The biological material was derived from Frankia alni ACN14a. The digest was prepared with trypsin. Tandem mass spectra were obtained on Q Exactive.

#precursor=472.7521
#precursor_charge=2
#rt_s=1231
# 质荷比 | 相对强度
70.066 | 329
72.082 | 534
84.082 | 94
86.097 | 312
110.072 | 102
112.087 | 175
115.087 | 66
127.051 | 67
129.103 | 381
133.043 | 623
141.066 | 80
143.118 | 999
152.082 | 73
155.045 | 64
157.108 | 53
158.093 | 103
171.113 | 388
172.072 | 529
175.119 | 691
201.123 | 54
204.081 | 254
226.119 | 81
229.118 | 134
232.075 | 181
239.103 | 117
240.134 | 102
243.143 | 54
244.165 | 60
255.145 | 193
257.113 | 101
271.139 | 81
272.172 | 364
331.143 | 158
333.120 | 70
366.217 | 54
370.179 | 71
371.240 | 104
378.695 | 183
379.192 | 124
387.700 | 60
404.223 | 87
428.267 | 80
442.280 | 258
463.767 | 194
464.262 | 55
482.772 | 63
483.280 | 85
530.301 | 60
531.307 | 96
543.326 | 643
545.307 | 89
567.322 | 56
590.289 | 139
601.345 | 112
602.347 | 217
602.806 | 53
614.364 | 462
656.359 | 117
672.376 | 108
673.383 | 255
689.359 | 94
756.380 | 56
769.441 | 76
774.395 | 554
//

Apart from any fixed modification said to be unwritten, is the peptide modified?
Yes. Reportable: carbamidomethylation on C3.

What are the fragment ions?
y1: 175.119
y2: 272.172
y3: 371.240
y4: 442.280
y5: 543.326
y6: 614.364
y7: 774.395
y7^2+: 387.700
b2: 171.113
b3: 331.143
y1-H2O: 157.108
y1-NH3: 158.093
y2-NH3: 255.145
y7-H2O: 756.380
y7-H2O^2+: 378.695
a2: 143.118
C(cam)A-CO internal: 204.081
C(cam)A internal: 232.075
Imm-P: 70.066
Imm-V: 72.082
Imm-R-NH3: 112.087
Imm-C(cam): 133.043

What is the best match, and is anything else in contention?
1. AVC(cam)ATAVPR [99%]